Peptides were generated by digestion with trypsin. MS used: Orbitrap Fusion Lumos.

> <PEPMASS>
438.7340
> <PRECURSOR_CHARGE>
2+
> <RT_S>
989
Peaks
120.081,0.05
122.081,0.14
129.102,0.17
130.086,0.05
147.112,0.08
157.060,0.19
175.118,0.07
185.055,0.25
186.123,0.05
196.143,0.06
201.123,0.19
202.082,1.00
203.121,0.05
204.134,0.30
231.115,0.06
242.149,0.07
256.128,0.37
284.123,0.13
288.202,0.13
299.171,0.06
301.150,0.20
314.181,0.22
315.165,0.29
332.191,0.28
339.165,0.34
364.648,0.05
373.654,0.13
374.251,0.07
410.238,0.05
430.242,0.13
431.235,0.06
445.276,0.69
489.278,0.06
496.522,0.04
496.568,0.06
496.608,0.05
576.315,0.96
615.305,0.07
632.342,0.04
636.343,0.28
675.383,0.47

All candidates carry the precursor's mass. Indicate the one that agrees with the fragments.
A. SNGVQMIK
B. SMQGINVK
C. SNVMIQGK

It is C, SNVMIQGK.

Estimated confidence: 99%
Peak annotations:
129.102,y1-H2O+
130.086,y1-NH3+
147.112,y1+
185.055,b2-NH3+
186.123,y2-H2O+
202.082,b2+
203.121,int VM-CO
204.134,y2+
231.115,int VM
242.149,int IQ
284.123,b3-NH3+
299.171,int IQG
301.150,b3+
314.181,y3-H2O+
315.165,y3-NH3+
332.191,y3+
445.276,y4+
576.315,y5+
675.383,y6+